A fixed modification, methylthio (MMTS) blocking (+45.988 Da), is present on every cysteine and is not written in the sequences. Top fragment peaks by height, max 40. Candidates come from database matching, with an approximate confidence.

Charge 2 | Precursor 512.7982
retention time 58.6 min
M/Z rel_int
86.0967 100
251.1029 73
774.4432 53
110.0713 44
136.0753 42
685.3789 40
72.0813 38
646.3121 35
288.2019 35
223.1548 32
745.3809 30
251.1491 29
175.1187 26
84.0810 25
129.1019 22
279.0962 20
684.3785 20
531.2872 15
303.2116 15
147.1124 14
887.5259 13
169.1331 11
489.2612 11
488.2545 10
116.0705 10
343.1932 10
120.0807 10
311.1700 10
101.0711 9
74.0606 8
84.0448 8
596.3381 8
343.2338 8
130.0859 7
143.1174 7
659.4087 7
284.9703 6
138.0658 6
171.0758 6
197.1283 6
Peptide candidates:
1) HLSAITLNR (confidence 90%)
Mods: none
Formula: C44H77N15O13
Calculated mass: 1023.5825 Da
Mass error: -0.7 ppm
Bonds covered: 3 of 8
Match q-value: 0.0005
Source protein: Protein DFG16 (DFG16, Q99234)
Organism: Saccharomyces cerevisiae
Observed mass: 1023.582 Da
Order not shown by the fragments: S3-N8
Fragment matches: 74.0606 immonium T, 86.0967 immonium L/I, 110.0713 immonium H, 175.1187 y1, 223.1548 a2, 251.1491 b2, 774.4432 y7, 887.5259 y8

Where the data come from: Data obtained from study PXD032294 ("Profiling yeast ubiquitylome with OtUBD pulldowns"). The specimen is from Saccharomyces cerevisiae. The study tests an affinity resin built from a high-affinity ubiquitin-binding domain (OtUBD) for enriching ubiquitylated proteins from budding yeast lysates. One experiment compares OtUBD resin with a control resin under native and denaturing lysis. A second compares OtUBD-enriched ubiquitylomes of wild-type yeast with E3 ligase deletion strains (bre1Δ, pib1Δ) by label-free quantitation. Conditions of this sample: material: whole cell lysate, affinity pulldown eluate; medium: YPD; time: mid-exponential phase. The digesting enzyme was trypsin. Measured on Q Exactive.